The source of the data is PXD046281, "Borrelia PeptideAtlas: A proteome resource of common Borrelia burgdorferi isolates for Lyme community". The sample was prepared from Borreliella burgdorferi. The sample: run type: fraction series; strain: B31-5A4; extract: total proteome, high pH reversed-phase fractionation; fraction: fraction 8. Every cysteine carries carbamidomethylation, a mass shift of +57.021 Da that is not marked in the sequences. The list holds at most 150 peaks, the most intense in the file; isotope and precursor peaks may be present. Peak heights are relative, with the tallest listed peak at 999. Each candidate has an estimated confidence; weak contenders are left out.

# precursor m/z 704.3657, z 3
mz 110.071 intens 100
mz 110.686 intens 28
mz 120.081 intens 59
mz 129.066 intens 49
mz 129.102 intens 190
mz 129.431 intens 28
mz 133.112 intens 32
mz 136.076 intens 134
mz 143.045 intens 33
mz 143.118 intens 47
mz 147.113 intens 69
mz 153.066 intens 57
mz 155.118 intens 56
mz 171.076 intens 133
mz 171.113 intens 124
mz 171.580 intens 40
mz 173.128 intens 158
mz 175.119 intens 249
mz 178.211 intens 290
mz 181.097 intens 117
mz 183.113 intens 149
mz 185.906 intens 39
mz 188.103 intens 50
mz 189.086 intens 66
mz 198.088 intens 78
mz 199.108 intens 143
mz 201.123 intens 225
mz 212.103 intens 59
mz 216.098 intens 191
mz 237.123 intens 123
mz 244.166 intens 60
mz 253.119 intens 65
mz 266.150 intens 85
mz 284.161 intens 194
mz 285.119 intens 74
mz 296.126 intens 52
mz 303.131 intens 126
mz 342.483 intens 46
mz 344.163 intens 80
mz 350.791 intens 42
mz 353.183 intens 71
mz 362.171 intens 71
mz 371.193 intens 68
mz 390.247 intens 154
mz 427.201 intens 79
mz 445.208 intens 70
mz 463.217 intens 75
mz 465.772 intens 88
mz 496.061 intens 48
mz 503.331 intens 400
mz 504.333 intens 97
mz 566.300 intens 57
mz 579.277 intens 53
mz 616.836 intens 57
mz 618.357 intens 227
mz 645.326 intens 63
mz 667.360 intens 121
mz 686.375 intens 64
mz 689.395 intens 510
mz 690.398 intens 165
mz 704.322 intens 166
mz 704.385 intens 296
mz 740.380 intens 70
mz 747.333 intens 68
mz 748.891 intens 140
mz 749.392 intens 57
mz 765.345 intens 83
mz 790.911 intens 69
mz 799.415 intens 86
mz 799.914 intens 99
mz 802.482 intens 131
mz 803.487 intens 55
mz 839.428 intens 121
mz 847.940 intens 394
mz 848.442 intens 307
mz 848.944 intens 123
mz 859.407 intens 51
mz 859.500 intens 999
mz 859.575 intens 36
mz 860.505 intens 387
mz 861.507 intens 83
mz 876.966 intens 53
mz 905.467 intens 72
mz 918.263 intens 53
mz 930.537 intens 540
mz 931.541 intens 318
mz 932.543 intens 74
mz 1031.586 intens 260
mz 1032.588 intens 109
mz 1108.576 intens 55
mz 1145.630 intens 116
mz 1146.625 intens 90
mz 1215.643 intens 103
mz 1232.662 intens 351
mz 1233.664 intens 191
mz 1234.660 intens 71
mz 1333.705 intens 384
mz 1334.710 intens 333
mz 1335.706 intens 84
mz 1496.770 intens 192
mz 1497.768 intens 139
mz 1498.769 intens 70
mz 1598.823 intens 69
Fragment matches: 129.066 internal AG, 136.076 imm Y, 143.118 internal GL-CO, 171.076 internal ST-H2O, 171.113 internal GL, 173.128 a2, 175.119 y1, 181.097 internal PT-H2O, 183.113 b2-H2O, 188.103 internal TN-CO, 189.086 internal ST, 198.088 internal TN-H2O, 199.108 internal PT, 201.123 b2, 212.103 internal NP, 216.098 internal TN, 284.161 b3-H2O, 285.119 internal STN-H2O, 303.131 internal STN, 344.163 internal NTAG, 362.171 internal PTY, 390.247 y3, 463.217 internal PTYT, 465.772 y9++, 503.331 y4, 504.333 y4 iso1, 616.836 y12++, 618.357 y5, 667.360 y13++, 689.395 y6, 690.398 y6 iso1, 740.380 y14-NH3++, 748.891 y14++, 749.392 y14++ iso1, 799.415 y15++, 799.914 y15++ iso1, 802.482 y7, 803.487 y7 iso1, 839.428 y16-NH3++, 847.940 y16++, 848.442 y16++ iso1, 848.944 y16++ iso2, 859.500 y8, 860.505 y8 iso1, 861.507 y8 iso2, 930.537 y9, 931.541 y9 iso1, 932.543 y9 iso2, 1031.586 y10, 1032.588 y10 iso1, 1145.630 y11, 1146.625 y11 iso1, 1215.643 y12-NH3, 1232.662 y12, 1233.664 y12 iso1, 1234.660 y12 iso2, 1333.705 y13, 1334.710 y13 iso1, 1335.706 y13 iso2, 1496.770 y14, 1497.768 y14 iso1, 1498.769 y14 iso2
Match: LSTNPTYTSNTAGLADISKR isolated at M+1, probable
PTMs: none | Calculated monoisotopic mass: 2109.0702 Da | Explained intensity: 78%